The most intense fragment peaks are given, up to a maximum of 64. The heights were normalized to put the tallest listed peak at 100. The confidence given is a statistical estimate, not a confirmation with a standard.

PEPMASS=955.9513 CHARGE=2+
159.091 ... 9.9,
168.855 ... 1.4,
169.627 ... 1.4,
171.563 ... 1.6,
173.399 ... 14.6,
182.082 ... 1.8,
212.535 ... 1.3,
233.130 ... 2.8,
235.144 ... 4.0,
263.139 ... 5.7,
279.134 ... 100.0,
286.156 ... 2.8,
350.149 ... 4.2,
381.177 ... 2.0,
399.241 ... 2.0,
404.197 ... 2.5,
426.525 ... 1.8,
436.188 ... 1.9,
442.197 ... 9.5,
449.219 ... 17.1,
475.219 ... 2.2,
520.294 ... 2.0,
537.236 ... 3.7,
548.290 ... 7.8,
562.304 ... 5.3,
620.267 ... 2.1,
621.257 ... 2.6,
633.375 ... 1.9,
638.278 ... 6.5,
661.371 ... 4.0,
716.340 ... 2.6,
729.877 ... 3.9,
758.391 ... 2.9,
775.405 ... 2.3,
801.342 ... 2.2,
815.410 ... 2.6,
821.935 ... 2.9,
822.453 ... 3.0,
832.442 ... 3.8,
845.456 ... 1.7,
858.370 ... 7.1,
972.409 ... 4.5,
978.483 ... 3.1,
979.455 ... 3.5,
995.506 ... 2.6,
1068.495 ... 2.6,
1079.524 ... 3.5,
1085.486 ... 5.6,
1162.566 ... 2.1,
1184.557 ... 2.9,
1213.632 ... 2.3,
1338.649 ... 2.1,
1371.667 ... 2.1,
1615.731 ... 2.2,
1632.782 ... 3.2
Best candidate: VYWVLNGYTTSANYPY
Estimated probability: 99%
Also possible: none
Intensity explained: 68%; Backbone bonds with an ion: 10 of 15; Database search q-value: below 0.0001; Source protein: Uncharacterized protein (FEAC_18960, A0A0D8FVY4); Organism: Ferrimicrobium acidiphilum; Peptide ends: one end was not made by the enzyme; Order not shown by the fragments: V1-Y2, T9-N13
Matched peaks:
ion	m/z
imm(W)	159.09
y1	182.08
a2	235.14
b2	263.14
y2	279.13
int WV	286.16
int YW	350.15
int WVL	399.24
y3	442.20
b3	449.22
a4	520.29
b4	548.29
int YWVL	562.30
a5	633.38
b5	661.37
b6-17	758.39
b6	775.41
b7-17	815.41
b7	832.44
b8-17	978.48
b8	995.51
b9-17	1079.52
b12-17	1338.65
b14-17	1615.73
b14	1632.78

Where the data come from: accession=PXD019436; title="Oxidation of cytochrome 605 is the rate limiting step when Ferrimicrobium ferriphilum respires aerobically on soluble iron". Sample organism: Ferrimicrobium acidiphilum DSM 19497. The protease used was trypsin. Tandem mass spectra were obtained on Orbitrap Fusion by means of HCD fragmentation.